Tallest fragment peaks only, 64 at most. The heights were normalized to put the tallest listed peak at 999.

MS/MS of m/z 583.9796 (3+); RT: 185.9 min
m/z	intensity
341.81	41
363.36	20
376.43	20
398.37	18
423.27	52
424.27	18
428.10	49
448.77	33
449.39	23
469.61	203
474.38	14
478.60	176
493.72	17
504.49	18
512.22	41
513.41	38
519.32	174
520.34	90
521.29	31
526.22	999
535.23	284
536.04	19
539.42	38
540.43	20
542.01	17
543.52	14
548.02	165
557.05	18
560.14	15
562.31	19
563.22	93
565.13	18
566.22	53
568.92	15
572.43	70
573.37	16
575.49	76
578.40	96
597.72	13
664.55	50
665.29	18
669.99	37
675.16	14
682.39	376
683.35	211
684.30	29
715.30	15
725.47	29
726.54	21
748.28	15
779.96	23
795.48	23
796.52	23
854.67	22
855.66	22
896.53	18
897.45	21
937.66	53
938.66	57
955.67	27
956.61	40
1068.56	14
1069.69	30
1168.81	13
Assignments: y3 423.27, y5 682.39, y5^2 341.81, y6 795.48, y7^2 448.77, b3 539.42, b4 725.47, b5 854.67, b6 955.67, b6^2 478.60, b7^2 535.23, y4-NH3 566.22, b6-H2O 937.66, b6-H2O^2 469.61, b8-H2O^2 575.49, prec-H2O^3 578.40, y3 M+1 424.27, y5 M+1 683.35
Best match: (tmt)-LPVWETIVC(cam)TM(ox)R (secure, 99%)
Monoisotopic mass: 1748.9156 Da; Explained intensity: 42%; Bonds covered: 6 of 11; Protein: AH receptor-interacting protein (AIP, O00170); Residues: 70-81; Observed mass: 1748.917 Da

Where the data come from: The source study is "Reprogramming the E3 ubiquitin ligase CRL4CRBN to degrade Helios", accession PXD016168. The sample was prepared from Homo sapiens. Sample conditions: run type: fraction series; strain: Jurkat; material: cells; health: T-cell acute lymphoblastic leukemia cell line; time: 4 hours; tmt channels: vehicle (DMSO) x3, ALV1 1 µM, ALV2 1 µM; fraction: 19. Protease used: trypsin. Mass spectrometer Orbitrap Fusion Lumos, fragmentation CID. Fragment masses are of low resolution, good to about 0.5 m/z.